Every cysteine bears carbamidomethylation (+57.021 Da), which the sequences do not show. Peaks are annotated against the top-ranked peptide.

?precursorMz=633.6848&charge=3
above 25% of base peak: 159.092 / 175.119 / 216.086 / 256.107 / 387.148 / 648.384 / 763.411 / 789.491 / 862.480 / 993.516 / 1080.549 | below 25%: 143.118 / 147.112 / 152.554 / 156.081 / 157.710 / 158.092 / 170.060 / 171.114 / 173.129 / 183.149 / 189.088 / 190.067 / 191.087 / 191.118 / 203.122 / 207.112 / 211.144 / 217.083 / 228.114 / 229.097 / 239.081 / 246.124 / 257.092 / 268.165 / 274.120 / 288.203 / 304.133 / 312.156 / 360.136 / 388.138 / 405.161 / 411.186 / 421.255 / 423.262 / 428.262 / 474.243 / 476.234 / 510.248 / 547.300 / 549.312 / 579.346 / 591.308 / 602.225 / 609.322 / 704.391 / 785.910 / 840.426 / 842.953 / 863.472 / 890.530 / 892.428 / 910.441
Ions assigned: 147.112 y1; 423.262 y3; 579.346 y5; 789.491 y7; 890.530 y8; 274.120 b2; 411.186 b3; 510.248 b4; 609.322 b5; 910.441 b8; 256.107 b2-H2O; 591.308 b5-H2O; 892.428 b8-H2O; 246.124 a2
Leading candidate: CLHVVTEAVTPLGVYLK (almost certain)
Elemental formula: C87H143N21O24S
Matched intensity: 19%
Bonds covered: 10 of 16
Source protein: N-terminal kinase-like protein (SCYL1, A6QLH6)
Residues: 88-104
Species: Bos taurus

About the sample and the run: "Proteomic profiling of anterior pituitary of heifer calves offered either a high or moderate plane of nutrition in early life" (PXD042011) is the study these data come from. Taxon: Bos taurus. Experimental condition: material: anterior pituitary; time: 21 weeks of age. enzyme=trypsin. Instrument: Q Exactive HF (fragmentation by HCD).